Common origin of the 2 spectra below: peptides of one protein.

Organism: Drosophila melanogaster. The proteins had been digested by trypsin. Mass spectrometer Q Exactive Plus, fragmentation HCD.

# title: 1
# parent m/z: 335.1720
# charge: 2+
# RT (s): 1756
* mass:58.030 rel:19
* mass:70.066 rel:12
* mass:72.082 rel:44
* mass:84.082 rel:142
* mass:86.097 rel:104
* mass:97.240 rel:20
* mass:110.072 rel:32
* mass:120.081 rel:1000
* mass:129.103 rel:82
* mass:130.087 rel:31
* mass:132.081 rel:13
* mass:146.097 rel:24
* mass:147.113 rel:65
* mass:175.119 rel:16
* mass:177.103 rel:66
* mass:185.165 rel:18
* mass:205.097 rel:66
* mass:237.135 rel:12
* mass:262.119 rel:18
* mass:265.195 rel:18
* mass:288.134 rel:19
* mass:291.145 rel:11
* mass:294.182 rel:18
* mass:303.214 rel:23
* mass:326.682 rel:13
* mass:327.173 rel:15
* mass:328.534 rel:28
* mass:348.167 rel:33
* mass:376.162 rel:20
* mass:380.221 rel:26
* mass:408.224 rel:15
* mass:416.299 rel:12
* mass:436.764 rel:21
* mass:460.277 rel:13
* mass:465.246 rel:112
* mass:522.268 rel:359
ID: FGGGGFK
Confidence in the match: 99%
Assignments: 147.113 y1+, 294.182 y2+, 408.224 y4+, 465.246 y5+, 522.268 y6+, 205.097 b2+, 262.119 b3+, 376.162 b5+, 129.103 y1-H2O+, 130.087 y1-NH3+, 177.103 a2+, 348.167 a5+, 84.082 imm(K-NH3), 120.081 imm(F)

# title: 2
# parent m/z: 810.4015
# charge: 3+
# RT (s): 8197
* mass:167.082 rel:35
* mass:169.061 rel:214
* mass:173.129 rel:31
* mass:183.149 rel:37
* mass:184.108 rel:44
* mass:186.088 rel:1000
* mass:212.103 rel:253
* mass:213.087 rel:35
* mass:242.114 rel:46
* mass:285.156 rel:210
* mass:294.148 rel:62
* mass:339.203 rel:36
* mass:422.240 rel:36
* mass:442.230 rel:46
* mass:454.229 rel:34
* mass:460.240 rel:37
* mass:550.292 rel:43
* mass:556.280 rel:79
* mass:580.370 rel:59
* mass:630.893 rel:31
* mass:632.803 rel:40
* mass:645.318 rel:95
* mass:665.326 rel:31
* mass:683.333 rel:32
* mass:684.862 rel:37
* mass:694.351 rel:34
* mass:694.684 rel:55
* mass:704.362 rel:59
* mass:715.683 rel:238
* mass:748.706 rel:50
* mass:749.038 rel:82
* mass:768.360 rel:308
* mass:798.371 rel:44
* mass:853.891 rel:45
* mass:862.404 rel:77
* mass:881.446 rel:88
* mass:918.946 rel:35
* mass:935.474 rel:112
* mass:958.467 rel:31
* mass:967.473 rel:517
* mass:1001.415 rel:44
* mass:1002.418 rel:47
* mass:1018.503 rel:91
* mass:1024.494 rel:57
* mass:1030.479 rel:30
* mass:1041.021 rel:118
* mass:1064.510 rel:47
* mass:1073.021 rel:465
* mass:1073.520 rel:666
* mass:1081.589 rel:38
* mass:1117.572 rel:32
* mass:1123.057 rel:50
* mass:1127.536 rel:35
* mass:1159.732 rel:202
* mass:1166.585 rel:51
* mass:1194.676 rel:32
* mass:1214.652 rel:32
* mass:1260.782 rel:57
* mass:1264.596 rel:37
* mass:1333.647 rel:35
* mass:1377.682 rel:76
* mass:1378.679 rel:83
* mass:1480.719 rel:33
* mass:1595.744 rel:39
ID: GQVPNPIQDFSEVHLPDYVM(ox)K
Confidence in the match: 99%
Assignments: 294.148 y2+, 556.280 y4+, 768.360 y6+, 881.446 y7+, 1018.503 y8+, 1117.572 y9+, 1333.647 y11+, 1480.719 y12+, 1595.744 y13+, 798.371 y13++, 862.404 y14++, 918.946 y15++, 967.473 y16++, 1024.494 y17++, 1073.021 y18++, 715.683 y18+++, 748.706 y19+++, 186.088 b2+, 285.156 b3+, 704.362 y6-CH4SO+, 853.891 y14-NH3++, 935.474 y16-CH4SO++, 958.467 y16-H2O++, 1041.021 y18-CH4SO++, 1064.510 y18-NH3++, 169.061 b2-NH3+, 184.108 int. PN-CO, 212.103 int. PN, 213.087 int. PD, 339.203 int. PIQ, 422.240 int. PNPI, 454.229 int. PIQD, 665.326 int. PNPIQD, 749.038 y19+++ M+1, 1073.520 y18++ M+1

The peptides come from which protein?
ATP-dependent RNA helicase p62 (Rm62, P19109).

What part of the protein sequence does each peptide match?
GQVPNPIQDFSEVHLPDYVMK (274-294), FGGGGFK (687-693).

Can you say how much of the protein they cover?
The peptides include 28 of the 719 residues of the protein (4%).